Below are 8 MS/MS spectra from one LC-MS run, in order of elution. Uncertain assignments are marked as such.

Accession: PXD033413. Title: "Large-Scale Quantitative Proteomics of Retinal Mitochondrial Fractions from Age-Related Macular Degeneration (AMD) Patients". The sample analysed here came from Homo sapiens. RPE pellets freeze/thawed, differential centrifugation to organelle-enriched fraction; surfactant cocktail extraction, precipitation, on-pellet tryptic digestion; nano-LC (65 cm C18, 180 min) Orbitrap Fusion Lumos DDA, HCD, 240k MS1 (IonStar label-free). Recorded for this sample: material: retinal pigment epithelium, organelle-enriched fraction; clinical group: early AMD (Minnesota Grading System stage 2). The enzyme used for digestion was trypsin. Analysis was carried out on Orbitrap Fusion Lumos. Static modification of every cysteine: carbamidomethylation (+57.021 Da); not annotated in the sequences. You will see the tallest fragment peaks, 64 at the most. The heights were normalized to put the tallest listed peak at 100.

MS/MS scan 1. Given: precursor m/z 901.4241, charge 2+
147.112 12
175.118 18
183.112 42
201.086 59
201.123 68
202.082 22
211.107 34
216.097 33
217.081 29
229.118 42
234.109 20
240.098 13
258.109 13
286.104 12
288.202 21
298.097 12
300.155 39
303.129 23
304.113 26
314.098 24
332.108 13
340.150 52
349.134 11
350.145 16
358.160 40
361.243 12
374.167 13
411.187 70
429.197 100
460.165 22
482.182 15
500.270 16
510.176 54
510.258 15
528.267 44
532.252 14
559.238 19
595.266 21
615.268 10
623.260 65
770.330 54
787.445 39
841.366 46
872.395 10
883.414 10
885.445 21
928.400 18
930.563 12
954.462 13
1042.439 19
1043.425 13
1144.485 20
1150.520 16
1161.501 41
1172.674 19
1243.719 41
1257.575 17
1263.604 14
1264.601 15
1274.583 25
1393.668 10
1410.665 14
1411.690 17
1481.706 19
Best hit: EVEAVIPDHCIFASNT (confidence 99%)
Error: -0.9 ppm
Organism: Homo sapiens
What each peak is:
- b4, 429.197
- b4-H2O, 411.187
- a2, 201.123
- internal PDHCI, 623.260
- internal EA, 201.086
- internal PDHCIF, 770.330
- internal PDHC, 510.176
- b3-H2O, 340.150
- b5, 528.267
- b2, 229.118
- y10, 1161.501
- b3, 358.160
- internal VEA, 300.155
- b2-H2O, 211.107
- y2-H2O, 216.097
- y2-NH3, 217.081
- y3-NH3, 304.113
- y11, 1274.583
- y3-H2O, 303.129
- internal SN, 202.082
- y2, 234.109
- b13, 1481.706
- b10, 1150.520
- internal PDH, 350.145
- a5, 500.270
- b11 isotope, 1264.601
- b5-H2O, 510.258
- b12, 1410.665
- b11, 1263.604
- y4-H2O, 374.167
- internal HC, 298.097

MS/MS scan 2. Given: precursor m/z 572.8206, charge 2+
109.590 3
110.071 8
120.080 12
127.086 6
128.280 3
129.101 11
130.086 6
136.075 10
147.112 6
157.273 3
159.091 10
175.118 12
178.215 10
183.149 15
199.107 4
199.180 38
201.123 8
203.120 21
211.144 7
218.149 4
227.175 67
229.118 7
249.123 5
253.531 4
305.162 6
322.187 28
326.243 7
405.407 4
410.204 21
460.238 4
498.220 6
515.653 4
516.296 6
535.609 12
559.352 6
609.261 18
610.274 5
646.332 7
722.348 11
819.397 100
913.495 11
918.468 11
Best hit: LLVPLGDDFR (confidence 99%)
Error: -1.9 ppm
Organism: Homo sapiens
What each peak is:
- y7, 819.397
- b2, 227.175
- a2, 199.180
- y2, 322.187
- y7²⁺, 410.204
- y5, 609.261
- internal PL-CO, 183.149
- y1, 175.118
- immonium F, 120.080
- y6, 722.348
- y8, 918.468
- b3, 326.243
- internal PL, 211.144
- y2-NH3, 305.162
- internal PLGDD, 498.220

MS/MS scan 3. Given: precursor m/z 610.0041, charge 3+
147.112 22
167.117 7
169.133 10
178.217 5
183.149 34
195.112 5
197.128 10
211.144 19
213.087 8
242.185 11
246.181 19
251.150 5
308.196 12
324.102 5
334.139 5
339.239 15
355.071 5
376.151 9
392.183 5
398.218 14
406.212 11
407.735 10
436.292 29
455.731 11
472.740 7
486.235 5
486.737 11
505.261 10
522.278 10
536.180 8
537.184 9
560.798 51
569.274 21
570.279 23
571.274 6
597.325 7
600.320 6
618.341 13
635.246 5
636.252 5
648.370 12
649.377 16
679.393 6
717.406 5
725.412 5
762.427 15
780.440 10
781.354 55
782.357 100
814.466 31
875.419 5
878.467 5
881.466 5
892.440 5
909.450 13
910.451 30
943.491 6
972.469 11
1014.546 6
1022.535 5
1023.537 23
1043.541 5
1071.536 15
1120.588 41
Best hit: IHFPLATYAPVISAEKA (confidence 90%)
Error: -1.4 ppm
What each peak is:
- y8, 814.466
- b7-H2O, 762.427
- b3, 398.218
- y6, 618.341
- y5, 505.261
- y8²⁺, 407.735
- b7, 780.440
- b6, 679.393
- b9, 1014.546
- b8, 943.491
- y7, 717.406
- b2, 251.150

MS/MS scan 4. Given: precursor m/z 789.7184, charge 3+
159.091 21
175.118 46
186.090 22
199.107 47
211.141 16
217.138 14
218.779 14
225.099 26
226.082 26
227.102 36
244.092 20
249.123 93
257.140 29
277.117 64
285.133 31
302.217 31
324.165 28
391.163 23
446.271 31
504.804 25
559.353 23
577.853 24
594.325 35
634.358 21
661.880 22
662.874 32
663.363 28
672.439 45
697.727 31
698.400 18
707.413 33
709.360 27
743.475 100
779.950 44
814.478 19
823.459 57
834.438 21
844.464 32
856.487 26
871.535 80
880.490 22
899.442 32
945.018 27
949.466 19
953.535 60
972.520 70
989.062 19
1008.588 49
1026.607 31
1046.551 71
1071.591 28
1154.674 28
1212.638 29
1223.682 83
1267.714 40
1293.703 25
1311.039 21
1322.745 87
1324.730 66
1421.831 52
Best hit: ENPETEEDVGPVVQHIYE(me)LR (confidence 65%) / ENPETEEDVGPVVQHIYELR(me) (confidence 10%)
What each peak is for the first candidate:
- y7, 972.520
- y11, 1324.730
- y1, 175.118
- y10, 1267.714
- y4, 594.325
- y5, 707.413
- y11²⁺, 662.874
- y6, 844.464
- y8, 1071.591
- b2-H2O, 226.082
- y14²⁺, 834.438
- y10²⁺, 634.358
- b2, 244.092

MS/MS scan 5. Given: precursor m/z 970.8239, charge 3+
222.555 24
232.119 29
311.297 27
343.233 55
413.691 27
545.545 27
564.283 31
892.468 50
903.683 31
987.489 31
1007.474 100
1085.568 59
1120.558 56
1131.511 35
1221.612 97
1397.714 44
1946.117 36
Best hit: QNLAHPPEVVLTDFQTLDGSQYNPVK (confidence 90%)
Error: -2.1 ppm
Organism: Homo sapiens
What each peak is:
- y9, 1007.474
- y11, 1221.612
- b10, 1085.568
- y10, 1120.558
- y3, 343.233
- b5, 564.283

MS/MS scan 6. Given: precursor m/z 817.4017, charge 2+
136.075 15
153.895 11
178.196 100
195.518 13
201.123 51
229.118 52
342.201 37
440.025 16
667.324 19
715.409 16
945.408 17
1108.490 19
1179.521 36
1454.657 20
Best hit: no peptide assigned

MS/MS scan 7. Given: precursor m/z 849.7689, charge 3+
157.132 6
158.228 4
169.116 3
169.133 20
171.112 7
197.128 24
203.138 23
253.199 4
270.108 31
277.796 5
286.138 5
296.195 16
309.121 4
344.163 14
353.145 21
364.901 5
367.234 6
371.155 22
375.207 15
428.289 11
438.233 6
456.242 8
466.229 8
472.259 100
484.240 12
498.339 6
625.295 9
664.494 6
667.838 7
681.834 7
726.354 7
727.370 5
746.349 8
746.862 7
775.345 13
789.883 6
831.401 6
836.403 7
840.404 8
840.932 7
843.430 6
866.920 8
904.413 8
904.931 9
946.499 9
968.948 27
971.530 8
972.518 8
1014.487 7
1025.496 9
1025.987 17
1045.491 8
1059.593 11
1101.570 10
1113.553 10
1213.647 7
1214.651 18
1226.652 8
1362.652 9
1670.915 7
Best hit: KTFSHELSDFGLESTAGEIPVVAI (confidence 90%)
Error: -2.2 ppm
Organism: Homo sapiens
What each peak is:
- b18²⁺, 968.948
- y2, 203.138
- internal PVV, 296.195
- b12, 1362.652
- b19²⁺, 1025.496
- b11²⁺, 625.295
- b9, 1045.491
- b16-H2O²⁺, 866.920
- b17²⁺, 904.413
- b13²⁺, 746.349
- b15²⁺, 840.404
- b12²⁺, 681.834
- b7, 843.430
- b14²⁺, 789.883
- b15-H2O²⁺, 831.401
- y5, 498.339
- internal PVVA, 367.234

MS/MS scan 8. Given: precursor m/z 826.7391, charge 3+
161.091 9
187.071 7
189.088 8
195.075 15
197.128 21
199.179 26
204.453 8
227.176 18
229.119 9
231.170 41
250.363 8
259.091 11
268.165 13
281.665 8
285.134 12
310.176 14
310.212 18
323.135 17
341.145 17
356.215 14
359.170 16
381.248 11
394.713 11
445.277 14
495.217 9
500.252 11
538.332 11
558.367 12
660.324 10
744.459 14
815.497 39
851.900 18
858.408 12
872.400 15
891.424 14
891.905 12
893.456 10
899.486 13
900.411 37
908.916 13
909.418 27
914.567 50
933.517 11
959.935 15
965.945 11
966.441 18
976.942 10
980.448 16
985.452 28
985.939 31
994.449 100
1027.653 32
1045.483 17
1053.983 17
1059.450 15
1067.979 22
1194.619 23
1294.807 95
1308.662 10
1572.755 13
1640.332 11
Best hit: TSPFNLFHHINTYEDNGFLIV (confidence 99%)
Error: -2.5 ppm
Organism: Homo sapiens
What each peak is:
- b17²⁺, 994.449
- y2, 231.170
- b15-NH3²⁺, 900.411
- b17-NH3²⁺, 985.939
- b17-H2O²⁺, 985.452
- b15²⁺ isotope, 909.418
- b10, 1194.619
- b18²⁺, 1067.979
- b16²⁺ isotope, 966.441
- internal PFN, 359.170
- b18-NH3²⁺, 1059.450
- b15²⁺, 908.916
- b13, 1572.755
- b16²⁺, 965.945
- b11, 1308.662
- b6, 660.324
- a2, 161.091
- b2, 189.088